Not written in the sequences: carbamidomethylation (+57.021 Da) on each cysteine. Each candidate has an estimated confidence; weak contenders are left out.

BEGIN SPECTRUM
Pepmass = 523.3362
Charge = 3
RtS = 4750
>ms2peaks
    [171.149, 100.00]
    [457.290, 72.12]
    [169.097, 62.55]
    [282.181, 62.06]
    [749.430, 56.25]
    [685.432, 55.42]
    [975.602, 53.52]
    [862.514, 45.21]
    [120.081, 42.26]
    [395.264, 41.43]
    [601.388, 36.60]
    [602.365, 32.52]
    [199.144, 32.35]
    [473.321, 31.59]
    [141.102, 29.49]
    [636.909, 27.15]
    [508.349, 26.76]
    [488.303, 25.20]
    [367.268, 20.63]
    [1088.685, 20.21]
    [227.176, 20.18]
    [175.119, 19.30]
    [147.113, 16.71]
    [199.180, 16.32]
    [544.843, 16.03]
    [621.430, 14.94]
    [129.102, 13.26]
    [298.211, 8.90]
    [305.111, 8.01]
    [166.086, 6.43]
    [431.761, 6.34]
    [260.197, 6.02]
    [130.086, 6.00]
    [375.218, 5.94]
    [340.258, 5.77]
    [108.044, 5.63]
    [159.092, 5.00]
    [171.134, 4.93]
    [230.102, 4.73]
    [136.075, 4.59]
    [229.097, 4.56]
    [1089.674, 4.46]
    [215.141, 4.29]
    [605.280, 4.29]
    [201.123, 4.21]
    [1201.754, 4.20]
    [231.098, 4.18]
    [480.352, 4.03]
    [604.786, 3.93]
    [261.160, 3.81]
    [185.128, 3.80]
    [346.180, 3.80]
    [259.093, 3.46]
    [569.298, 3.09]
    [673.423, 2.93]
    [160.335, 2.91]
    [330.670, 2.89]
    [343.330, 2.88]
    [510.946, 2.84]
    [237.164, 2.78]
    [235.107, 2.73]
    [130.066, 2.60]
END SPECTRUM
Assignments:
* 175.12 = y1
* 473.32 = y4
* 237.16 = y4^2
* 602.37 = y5
* 749.43 = y6
* 375.22 = y6^2
* 862.51 = y7
* 431.76 = y7^2
* 975.60 = y8
* 488.30 = y8^2
* 1088.69 = y9
* 544.84 = y9^2
* 1201.75 = y10
* 601.39 = y10^2
* 636.91 = y11^2
* 685.43 = y12^2
* 457.29 = y12^3
* 199.14 = b2
* 171.15 = a2
* 141.10 = PA-28 internal
* 169.10 = PA internal
* 185.13 = AL internal
* 199.18 = LI-28 internal
* 227.18 = LI internal
* 261.16 = LF internal
* 282.18 = PAL internal
* 298.21 = ALI internal
* 340.26 = LIL internal
* 395.26 = PALI internal
* 508.35 = PALIL internal
* 621.43 = PALILL internal
* 120.08 = imm(F)
Matches:
1. VVPALILLFEGLKR (prob. 0.99)
Formula: C76H130N18O17; Monoisotopic mass: 1566.9861 Da; Matched intensity: 86%; Cleavages seen: 10 of 13; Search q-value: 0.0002; From protein: Importin N-terminal domain-containing protein (PSYICH_LOCUS637, A0A9P0G7Q8); Observed mass: 1566.987 Da; Order not fixed by the main ion series: G11-K13

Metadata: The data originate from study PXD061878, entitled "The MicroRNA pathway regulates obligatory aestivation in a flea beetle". The sample was prepared from Psylliodes chrysocephalus. Experimental condition: material: whole body, adult females (pool of 4). Proteolysis: trypsin. The peptide ions were fragmented by HCD; the mass spectrometer was Q Exactive.